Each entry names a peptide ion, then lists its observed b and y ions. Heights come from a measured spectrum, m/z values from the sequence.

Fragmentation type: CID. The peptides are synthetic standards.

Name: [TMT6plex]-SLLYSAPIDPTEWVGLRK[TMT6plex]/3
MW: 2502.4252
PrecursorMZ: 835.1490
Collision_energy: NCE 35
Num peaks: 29
317.2022 20 b1
376.2757 120 y1
430.2863 30 b2
494.3187 50 y6 2+
532.3768 10 y2
543.3704 140 b3
558.8400 10 y7 2+
645.4609 20 y3
657.8902 999 y9 2+
702.4824 30 y4
706.4337 70 b4
715.4037 50 y10 2+
771.9457 50 y11 2+
793.4657 90 b5
801.5508 20 y5
820.4721 280 y12 2+
855.9907 20 y13 2+
864.5028 80 b6
899.5067 90 y14 2+
961.5556 10 b7
981.0383 150 y15 2+
987.6301 20 y6
1037.5803 30 y16 2+
1064.5857 20 b17 2+
1074.6396 30 b8
1094.1224 20 y17 2+
1189.6666 220 b9
1314.7732 30 y9
1542.8842 30 y11

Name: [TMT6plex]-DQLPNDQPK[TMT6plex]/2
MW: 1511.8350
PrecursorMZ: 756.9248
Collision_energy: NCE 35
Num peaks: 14
345.1971 110 b1
376.2757 150 y1
473.3285 450 y2
584.8298 360 y8 2+
586.3398 360 b3
601.3871 360 y3
683.3926 10 b4
716.4140 30 y4
797.4355 30 b5
830.4570 10 y5
912.4624 999 b6
927.5097 460 y6
1040.5938 230 y7
1168.6523 50 y8

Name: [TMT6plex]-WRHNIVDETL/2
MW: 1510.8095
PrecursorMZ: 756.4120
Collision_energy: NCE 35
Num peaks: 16
416.2495 20 b1
468.7719 130 b5 2+
518.3061 180 b6 2+
572.3506 40 b2
575.8196 999 b7 2+
576.2875 529 y5
640.3409 370 b8 2+
689.3716 10 y6
690.8647 310 b9 2+
709.4095 30 b3
823.4525 20 b4
936.5366 30 b5
940.4734 20 y8
1035.6050 20 b6
1096.5746 20 y9
1150.6318 30 b7

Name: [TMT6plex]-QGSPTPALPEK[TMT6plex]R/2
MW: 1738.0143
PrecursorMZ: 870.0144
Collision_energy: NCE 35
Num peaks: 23
358.2288 310 b1
415.2502 170 b2
502.2823 649 b3
520.3267 80 y7 2+
532.3768 959 y2
599.3350 40 b4
619.3770 120 y9 2+
661.4194 30 y3
662.8929 70 y10 2+
691.4037 150 y11 2+
700.3827 440 b5
758.4722 759 y4
782.9586 320 b11 2+
797.4355 50 b6
942.5934 50 y6
981.5566 669 b8
1039.6461 839 y7
1140.6938 80 y8
1207.6520 559 b10
1237.7466 999 y9
1324.7786 120 y10
1381.8000 400 y11
1564.9099 140 b11

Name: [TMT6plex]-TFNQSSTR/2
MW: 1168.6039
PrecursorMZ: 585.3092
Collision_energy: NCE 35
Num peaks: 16
175.1190 342 y1
276.1666 114 y2
289.6483 57 y5 2+
331.2179 571 b1
346.6697 143 y6 2+
363.1987 86 y3
450.2307 400 y4
478.2863 599 b2
578.2892 314 y5
592.3292 371 b3
692.3322 685 y6
720.3878 685 b4
807.4199 885 b5
839.4006 999 y7
894.4518 571 b6
995.4995 685 b7

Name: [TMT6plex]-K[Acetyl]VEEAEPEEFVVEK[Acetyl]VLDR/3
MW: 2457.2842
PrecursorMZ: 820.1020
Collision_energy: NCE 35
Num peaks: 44
290.1459 250 y2
400.2757 20 b1
401.2269 10 y6 2+
403.2299 80 y3
414.7369 40 b5 2+
479.2581 10 b6 2+
499.3441 40 b2
500.2953 20 y8 2+
502.2984 100 y4
527.7845 30 b7 2+
573.8295 20 y9 2+
592.3058 20 b8 2+
628.3867 60 b3
638.3508 60 y10 2+
656.8271 150 b9 2+
672.4039 130 y5
730.3613 200 b10 2+
751.3985 280 y12 2+
757.4293 70 b4
779.8956 320 b11 2+
801.4465 260 y6
828.4664 50 b5
829.4297 140 b12 2+
851.4384 30 y14 2+
893.9510 130 b13 2+
900.5149 200 y7
915.9597 20 y15 2+
957.5090 460 b6
979.0038 390 b14 2+
980.4810 220 y16 2+
999.5833 70 y8
1028.5380 999 b15 2+
1030.0151 649 y17 2+
1054.5618 20 b7
1085.0801 729 b16 2+
1142.5935 100 b17 2+
1146.6517 40 y9
1183.6044 20 b8
1275.6943 10 y10
1312.6470 20 b9
1459.7155 20 b10
1501.7897 20 y12
1558.7838 50 b11
1657.8523 30 b12

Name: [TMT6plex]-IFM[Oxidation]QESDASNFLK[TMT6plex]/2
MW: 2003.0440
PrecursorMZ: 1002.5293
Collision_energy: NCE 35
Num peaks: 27
343.2543 190 b1
376.2757 370 y1
489.3598 180 y2
490.3227 240 b2
620.3246 10 y9 2+
636.4282 130 y3
637.3581 130 b3
750.4711 130 y4
757.8715 20 y11 2+
765.4167 70 b4
831.4058 80 y12 2+
837.5032 180 y5
894.4592 180 b5
908.5403 999 y6
981.4913 80 b6
1023.5672 130 y7
1096.5182 460 b7
1110.5992 360 y8
1167.5553 100 b8
1239.6418 170 y9
1254.5874 50 b9
1367.7004 70 y10
1368.6302 120 b10
1514.7358 60 y11
1515.6987 110 b11
1628.7827 160 b12
1661.8042 150 y12

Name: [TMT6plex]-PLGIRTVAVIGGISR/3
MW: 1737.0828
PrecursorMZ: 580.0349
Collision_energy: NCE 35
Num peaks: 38
175.1190 60 y1
188.1212 20 y3 2+
245.1426 70 y5 2+
262.1510 10 y2
301.6847 20 y6 2+
327.2230 10 b1
375.2350 30 y3
383.7605 310 b5 2+
386.7374 20 y8 2+
432.2565 90 y4
434.2843 100 b6 2+
436.2716 20 y9 2+
440.3070 120 b2
483.8185 120 b7 2+
489.2780 519 y5
497.3285 190 b3
519.3371 270 b8 2+
564.8460 100 y11 2+
568.8713 529 b9 2+
602.3621 390 y6
610.4125 240 b4
621.3881 60 y12 2+
625.4133 300 b10 2+
649.8988 170 y13 2+
653.9241 250 b11 2+
682.4348 999 b12 2+
701.4304 270 y7
706.4408 150 y14 2+
738.9768 300 b13 2+
766.5137 20 b5
772.4676 340 y8
782.4928 619 b14 2+
867.5613 10 b6
871.5359 160 y9
972.5837 240 y10
1037.6669 40 b8
1136.7354 50 b9
1363.8623 60 b12

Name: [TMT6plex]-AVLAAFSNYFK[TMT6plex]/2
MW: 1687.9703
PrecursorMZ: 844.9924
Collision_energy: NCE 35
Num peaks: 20
301.2073 420 b1
376.2757 320 y1
400.2757 719 b2
513.3598 829 b3
523.3442 340 y2
584.3969 939 b4
655.4340 869 b5
686.4075 290 y3
800.4504 350 y4
802.5024 569 b6
887.4824 769 y5
889.5345 220 b7
1003.5774 190 b8
1034.5509 959 y6
1105.5880 999 y7
1166.6407 260 b9
1176.6251 909 y8
1289.7091 759 y9
1313.7091 210 b10
1388.7776 330 y10

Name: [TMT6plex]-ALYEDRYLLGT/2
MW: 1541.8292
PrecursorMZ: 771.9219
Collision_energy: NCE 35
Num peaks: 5
683.8820 666 b9 2+
706.3973 333 b4
712.3928 999 b10 2+
722.4196 666 y6
821.4243 333 b5

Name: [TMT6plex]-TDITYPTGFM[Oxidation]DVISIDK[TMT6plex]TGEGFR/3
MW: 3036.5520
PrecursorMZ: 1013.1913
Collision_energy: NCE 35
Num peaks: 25
379.2088 133 y3
446.2448 266 b2
512.2928 466 y7 2+
559.3289 133 b3
660.3766 133 b4
666.3206 67 y6
669.8644 67 y10 2+
775.9406 266 y12 2+
823.4399 400 b5
906.9718 133 y14 2+
920.4927 67 b6
980.5060 999 y15 2+
1023.5784 67 y7
1108.0670 67 y18 2+
1138.6053 67 y8
1186.6266 67 b17 2+
1240.1224 67 y20 2+
1251.6895 67 y9
1296.6646 333 y21 2+
1330.1825 200 b20 2+
1338.7214 133 y10
1354.1780 67 y22 2+
1372.6656 67 b10
1432.2274 200 b22 2+
1487.6925 67 b11

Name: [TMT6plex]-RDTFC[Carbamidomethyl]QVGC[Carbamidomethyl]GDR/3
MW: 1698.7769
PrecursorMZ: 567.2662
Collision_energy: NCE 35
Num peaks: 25
175.1190 100 y1
251.1528 90 b2 2+
290.1459 20 y2
301.6766 20 b3 2+
347.1674 20 y3
375.2108 20 b4 2+
386.2713 10 b1
455.2261 50 b5 2+
476.1922 10 y8 2+
501.2982 50 b2
507.1980 50 y4
519.2554 250 b6 2+
549.7264 60 y9 2+
564.2195 20 y5
597.3004 90 b8 2+
657.7637 30 y11 2+
663.2879 140 y6
677.3157 40 b9 2+
705.8264 30 b10 2+
749.4144 20 b4
763.3399 999 b11 2+
791.3464 40 y7
951.3771 20 y8
1037.5035 20 b6
1199.4932 40 y10

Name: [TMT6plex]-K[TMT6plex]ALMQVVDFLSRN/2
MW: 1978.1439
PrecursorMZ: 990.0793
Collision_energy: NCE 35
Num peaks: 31
489.2780 30 y4
539.2880 10 y9 2+
565.3620 80 b6 2+
587.4281 180 b1
604.8082 20 y10 2+
614.8962 60 b7 2+
636.3464 500 y5
658.4652 90 b2
661.3503 20 y11 2+
672.4097 320 b8 2+
696.8688 20 y12 2+
745.9439 150 b9 2+
751.3734 90 y6
771.5493 300 b3
802.4860 160 b10 2+
846.0020 90 b11 2+
850.4418 200 y7
902.5898 170 b4
924.0525 470 b12 2+
949.5101 150 y8
1030.6483 120 b5
1077.5687 30 y9
1129.7168 150 b6
1208.6093 60 y10
1228.7852 90 b7
1321.6932 30 y11
1343.8121 999 b8
1392.7303 120 y12
1490.8805 60 b9
1603.9646 60 b10
1690.9966 20 b11

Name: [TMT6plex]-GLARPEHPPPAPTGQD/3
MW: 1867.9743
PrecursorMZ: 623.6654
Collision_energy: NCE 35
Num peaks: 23
262.1034 10 y2
314.2106 20 b4 2+
319.1248 20 y3
400.2757 10 b2
420.1725 10 y4
427.2583 80 b6 2+
495.7878 959 b7 2+
508.7434 20 y10 2+
517.2253 260 y5
544.3141 110 b8 2+
573.2647 60 y11 2+
588.2624 30 y6
592.8405 260 b9 2+
641.3669 40 b10 2+
676.8854 999 b11 2+
685.3151 30 y7
725.4119 20 b12 2+
775.9357 90 b13 2+
782.3679 50 y8
804.4464 160 b14 2+
868.4757 10 b15 2+
879.4207 420 y9
990.5682 40 b7